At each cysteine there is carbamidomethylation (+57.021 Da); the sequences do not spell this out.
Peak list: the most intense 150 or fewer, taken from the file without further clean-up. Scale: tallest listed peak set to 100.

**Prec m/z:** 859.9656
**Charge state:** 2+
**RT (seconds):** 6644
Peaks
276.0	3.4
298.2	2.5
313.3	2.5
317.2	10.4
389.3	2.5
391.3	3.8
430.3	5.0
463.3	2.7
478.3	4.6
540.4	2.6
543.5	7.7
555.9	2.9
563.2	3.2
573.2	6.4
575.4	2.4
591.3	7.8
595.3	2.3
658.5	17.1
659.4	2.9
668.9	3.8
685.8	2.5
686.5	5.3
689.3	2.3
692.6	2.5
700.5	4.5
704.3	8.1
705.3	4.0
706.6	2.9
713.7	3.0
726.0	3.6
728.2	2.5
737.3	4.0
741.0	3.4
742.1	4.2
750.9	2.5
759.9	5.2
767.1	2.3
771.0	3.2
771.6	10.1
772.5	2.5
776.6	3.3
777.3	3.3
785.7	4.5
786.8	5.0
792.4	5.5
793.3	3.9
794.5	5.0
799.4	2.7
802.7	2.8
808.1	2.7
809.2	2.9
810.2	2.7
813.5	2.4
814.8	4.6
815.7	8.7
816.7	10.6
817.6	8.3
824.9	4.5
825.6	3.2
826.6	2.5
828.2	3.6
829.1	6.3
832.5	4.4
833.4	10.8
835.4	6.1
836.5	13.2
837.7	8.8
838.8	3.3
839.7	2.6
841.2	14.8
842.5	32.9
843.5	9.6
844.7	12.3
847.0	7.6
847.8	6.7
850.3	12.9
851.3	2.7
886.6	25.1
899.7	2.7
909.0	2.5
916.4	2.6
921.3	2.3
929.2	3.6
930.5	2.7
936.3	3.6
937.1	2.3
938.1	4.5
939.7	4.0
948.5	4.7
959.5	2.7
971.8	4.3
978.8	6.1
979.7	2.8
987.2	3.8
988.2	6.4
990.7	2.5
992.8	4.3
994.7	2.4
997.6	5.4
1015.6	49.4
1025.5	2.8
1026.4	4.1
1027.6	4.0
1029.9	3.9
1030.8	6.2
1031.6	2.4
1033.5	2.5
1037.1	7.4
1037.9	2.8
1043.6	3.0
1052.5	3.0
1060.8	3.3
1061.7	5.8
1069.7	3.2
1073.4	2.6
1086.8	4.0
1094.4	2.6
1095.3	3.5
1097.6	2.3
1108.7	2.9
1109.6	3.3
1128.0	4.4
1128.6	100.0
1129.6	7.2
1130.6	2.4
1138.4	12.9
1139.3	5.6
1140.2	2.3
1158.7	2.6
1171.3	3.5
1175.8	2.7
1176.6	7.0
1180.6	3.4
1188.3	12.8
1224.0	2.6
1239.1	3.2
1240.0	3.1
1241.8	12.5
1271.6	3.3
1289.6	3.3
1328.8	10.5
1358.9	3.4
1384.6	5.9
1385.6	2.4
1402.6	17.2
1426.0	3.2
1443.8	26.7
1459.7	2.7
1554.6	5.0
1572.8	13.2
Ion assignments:
y3 +GIK: 317.2
y4 +L: 430.3
y5 +L: 543.5
y6 +D: 658.5
y7 +L: 771.6
y8 +D: 886.6
y9 +E: 1015.6
y10 +L: 1128.6
y11 +I: 1241.8
y12 +S: 1328.8
y13 +D: 1443.8
b3 +FQD: 391.3
b4 +S: 478.3
b5 +I: 591.3
b6 +L: 704.3
b7 +E: 833.4
b8 +D: 948.5
b10 +LD: 1176.6
b11 +L: 1289.6
b12 +L: 1402.6
b14 +GI: 1572.8
y9-H2O: 997.6
b5-H2O: 573.2
b8-H2O: 930.5
b9-H2O: 1043.6
b11-H2O: 1271.6
y6 13C: 659.4
b6 13C: 705.3
y7 13C: 772.5
y10 13C: 1129.6
Proposed sequence: FQDSILEDLDLLGIK
Confidence: 0.99
Elemental formula: C78H127N17O26 | Monoisotopic mass: 1717.9138 Da | Intensity explained: 42% | Source protein: Glutamate--tRNA ligase, cytoplasmic (GUS1, P46655) | Organism: Saccharomyces cerevisiae | Measured neutral mass: 1717.917 Da | Termini: one end was not made by the enzyme

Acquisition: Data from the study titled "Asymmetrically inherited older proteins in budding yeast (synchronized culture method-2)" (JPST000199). Organism: Saccharomyces cerevisiae. Recorded for this sample: run type: fraction series; material: daughter cells; time: one synchronized cell cycle from virgin G1 cells; fraction: 1. Digestion: trypsin. Spectra from LTQ Orbitrap. MS2 resolution: low (0.5 m/z tolerance).